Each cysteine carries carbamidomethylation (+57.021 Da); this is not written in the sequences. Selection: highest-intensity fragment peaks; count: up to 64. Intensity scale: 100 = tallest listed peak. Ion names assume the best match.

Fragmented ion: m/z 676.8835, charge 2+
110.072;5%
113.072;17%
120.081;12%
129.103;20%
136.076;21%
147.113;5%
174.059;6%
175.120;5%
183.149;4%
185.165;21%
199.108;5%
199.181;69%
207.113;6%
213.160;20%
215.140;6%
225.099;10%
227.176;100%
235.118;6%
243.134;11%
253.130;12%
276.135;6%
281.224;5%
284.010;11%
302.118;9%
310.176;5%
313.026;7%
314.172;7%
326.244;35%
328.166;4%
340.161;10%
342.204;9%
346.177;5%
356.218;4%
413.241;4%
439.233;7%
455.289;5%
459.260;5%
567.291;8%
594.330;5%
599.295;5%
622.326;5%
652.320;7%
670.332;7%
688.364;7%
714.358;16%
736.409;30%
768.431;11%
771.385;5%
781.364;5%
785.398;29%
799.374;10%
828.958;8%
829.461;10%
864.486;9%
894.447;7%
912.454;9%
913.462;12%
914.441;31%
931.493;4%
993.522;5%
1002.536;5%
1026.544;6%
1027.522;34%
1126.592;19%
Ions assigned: H immonium (110.072); F immonium (120.081); internal LV-28 (185.165); a2 (199.181); internal LV (213.160); internal LE-28 (215.140); internal SH (225.099); b2 (227.176); y2-18 (235.118); internal LE (243.134); y2 (253.130); internal FQ (276.135); internal LEA (314.172); b3 (326.244); y3 (340.161); internal VLE (342.204); internal VLEA (413.241); y4 (439.233); internal LVLE (455.289); y5 (567.291); y6 (714.358); y7 (785.398); y8 (914.441); y9 (1027.522); y10 (1126.592)
Ranked matches:
* LLVLEAFQVSHP - almost certain
Mods: none | Molecular formula: C64H101N15O17 | Calculated mass: 1351.7500 Da | Precursor error: +1.8 ppm | Share of listed intensity explained: 61% | Backbone bonds with an ion: 9 of 11 | Species: Homo sapiens | Measured neutral mass: 1351.752 Da | Order taken from the database: H11-P12

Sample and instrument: The sample was taken from Homo sapiens. Fragmentation by HCD.